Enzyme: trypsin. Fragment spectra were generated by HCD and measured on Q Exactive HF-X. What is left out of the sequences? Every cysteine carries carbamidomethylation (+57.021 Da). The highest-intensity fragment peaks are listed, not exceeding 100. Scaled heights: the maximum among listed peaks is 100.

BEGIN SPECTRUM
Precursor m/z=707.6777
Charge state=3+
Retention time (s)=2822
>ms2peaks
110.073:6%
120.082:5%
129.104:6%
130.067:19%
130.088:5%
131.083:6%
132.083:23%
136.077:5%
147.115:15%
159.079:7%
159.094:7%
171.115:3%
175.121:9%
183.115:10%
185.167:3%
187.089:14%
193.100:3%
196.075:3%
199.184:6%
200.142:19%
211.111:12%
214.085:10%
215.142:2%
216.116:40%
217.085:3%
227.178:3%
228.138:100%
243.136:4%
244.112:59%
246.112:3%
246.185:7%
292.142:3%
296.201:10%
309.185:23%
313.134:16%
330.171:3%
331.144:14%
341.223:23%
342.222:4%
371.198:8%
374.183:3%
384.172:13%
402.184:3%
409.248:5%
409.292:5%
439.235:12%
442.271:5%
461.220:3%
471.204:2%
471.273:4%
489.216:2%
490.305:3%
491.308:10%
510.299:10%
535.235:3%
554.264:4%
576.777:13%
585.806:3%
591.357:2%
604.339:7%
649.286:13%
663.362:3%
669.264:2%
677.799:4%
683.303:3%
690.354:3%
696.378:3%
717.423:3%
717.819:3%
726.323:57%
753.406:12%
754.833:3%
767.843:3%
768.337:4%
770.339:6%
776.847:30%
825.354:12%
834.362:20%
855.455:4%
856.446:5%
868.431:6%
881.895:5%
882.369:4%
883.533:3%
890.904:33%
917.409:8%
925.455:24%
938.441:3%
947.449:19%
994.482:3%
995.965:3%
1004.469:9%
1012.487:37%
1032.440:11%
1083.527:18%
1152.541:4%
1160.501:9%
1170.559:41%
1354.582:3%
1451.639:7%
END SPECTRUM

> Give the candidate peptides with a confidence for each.
* INILDTPGHQDFSEDTYR (confidence 99%)

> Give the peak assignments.
immonium H at 110.073; immonium F at 120.082; immonium Y at 136.077; y1 at 175.121; int(IL-CO) at 199.184; a2 at 200.142; b2-NH3 at 211.111; int(DT) at 217.085; int(IL) at 227.178; b2 at 228.138; int(PGH) at 292.142; int(LDT) at 330.171; b3 at 341.223; y3 at 439.235; int(PGHQD) at 535.235; y4 at 554.264; y10 2+ at 649.286; y11 2+ at 677.799; y5 at 683.303; y12 2+ at 726.323; y13-H2O 2+ at 767.843; y13-NH3 2+ at 768.337; y6 at 770.339; y13 2+ at 776.847; y14-H2O 2+ at 825.354; y14 2+ at 834.362; y15-H2O 2+ at 881.895; y15 2+ at 890.904; y7 at 917.409; y16-H2O 2+ at 938.441; y16 2+ at 947.449; y17-NH3 2+ at 995.965; y17 2+ at 1004.469; y8 at 1032.440; y9 at 1160.501; y11 at 1354.582; y12 at 1451.639
Further peaks fit a co-eluting peptide: GWSASGDGWTYVK (2+, m/z 707.33): y1 at 147.115; b2 at 244.112; y2 at 246.185; b3 at 331.144; b4 at 402.184; y3 at 409.248; b5 at 489.216; y4 at 510.299; y5 at 696.378; y6 at 753.406; y7 at 868.431; y8 at 925.455; y9 at 1012.487; y10 at 1083.527; y11 at 1170.559